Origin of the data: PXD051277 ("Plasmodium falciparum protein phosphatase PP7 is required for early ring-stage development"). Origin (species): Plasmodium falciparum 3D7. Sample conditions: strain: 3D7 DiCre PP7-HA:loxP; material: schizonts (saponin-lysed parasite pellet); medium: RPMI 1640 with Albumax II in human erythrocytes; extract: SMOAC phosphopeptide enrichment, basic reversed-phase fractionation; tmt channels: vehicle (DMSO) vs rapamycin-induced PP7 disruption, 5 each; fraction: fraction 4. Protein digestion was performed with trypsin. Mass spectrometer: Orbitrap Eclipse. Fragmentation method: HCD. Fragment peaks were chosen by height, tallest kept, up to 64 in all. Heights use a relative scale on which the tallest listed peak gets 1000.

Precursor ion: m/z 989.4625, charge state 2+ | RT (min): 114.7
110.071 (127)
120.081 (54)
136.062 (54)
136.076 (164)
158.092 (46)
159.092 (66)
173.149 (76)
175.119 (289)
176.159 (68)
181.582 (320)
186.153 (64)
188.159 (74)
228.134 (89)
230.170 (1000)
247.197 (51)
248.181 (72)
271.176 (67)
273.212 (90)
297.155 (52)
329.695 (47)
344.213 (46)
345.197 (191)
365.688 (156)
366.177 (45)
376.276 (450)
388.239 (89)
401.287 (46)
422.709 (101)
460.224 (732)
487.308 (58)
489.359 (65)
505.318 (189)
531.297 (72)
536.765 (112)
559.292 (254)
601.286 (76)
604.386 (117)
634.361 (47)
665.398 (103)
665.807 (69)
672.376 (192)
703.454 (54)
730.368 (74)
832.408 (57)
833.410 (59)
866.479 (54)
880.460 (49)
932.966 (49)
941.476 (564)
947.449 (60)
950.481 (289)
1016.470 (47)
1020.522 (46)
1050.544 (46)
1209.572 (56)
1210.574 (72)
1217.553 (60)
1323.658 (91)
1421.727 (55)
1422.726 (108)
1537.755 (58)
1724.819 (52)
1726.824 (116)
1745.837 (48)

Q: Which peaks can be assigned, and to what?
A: 175.119 is y1 +R, 401.287 is y3 +LL, 665.398 is y5 +YT, 345.197 is b1 +[TMT6plex]-D, 460.224 is b2 +D, 559.292 is b3 +V, 672.376 is b4 +L, 832.408 is b5 +C[Carbamidomethyl], 158.092 is y1-17, 271.176 is y2-17, 531.297 is a3, 136.076 is immonium Y, 230.170 is whole tag, 833.410 is b5 iso1

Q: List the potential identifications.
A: [TMT6plex]-DDVLC[Carbamidomethyl]NS[Phospho]AEYTLLR
Certainty: good, 95%

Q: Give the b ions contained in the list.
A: b1, b2, b3, b4 and b5.

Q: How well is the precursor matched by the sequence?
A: The error is -0.7 ppm relative to the theoretical m/z of 989.4632.